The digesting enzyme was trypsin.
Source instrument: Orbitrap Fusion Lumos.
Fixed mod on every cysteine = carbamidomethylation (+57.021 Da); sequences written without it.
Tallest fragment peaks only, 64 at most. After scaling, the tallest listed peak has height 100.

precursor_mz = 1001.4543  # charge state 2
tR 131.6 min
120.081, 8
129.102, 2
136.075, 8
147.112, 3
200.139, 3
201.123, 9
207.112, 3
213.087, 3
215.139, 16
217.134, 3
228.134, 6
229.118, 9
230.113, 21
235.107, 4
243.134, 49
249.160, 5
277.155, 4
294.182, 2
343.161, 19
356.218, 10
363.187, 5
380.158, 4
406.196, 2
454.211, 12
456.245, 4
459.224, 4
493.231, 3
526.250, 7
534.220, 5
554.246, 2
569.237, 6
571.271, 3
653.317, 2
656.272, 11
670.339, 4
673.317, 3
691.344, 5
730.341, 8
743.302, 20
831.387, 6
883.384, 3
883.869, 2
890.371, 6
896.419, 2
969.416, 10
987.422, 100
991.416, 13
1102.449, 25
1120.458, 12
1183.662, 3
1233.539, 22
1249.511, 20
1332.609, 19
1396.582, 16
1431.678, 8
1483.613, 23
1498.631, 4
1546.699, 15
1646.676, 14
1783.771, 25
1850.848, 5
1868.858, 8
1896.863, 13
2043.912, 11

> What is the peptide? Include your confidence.
IEIYSFFDPFSSDCFK
Confidence: 0.99

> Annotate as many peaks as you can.
120.081 [immonium F], 129.102 [y1-H2O], 136.075 [immonium Y], 147.112 [y1], 207.112 [internal SF-CO], 213.087 [internal DP], 215.139 [a2], 235.107 [internal SF], 243.134 [b2], 277.155 [y2-NH3], 294.182 [y2], 356.218 [b3], 406.196 [internal EIY], 454.211 [y3], 493.231 [internal EIYS], 534.220 [internal PFSSD], 569.237 [y4], 656.272 [y5], 743.302 [y6], 890.371 [y7], 969.416 [y8-H2O], 987.422 [y8], 1102.449 [y9], 1249.511 [y10], 1396.582 [y11], 1483.613 [y12], 1646.676 [y13]

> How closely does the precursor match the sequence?
The calculated m/z equals 1001.4506; accordingly, the error equals +3.7 ppm.

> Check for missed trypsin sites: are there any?
No.

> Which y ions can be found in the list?
y1, y2, y3, y4, y5, y6, y7, y8, y9, y10, y11, y12 and y13.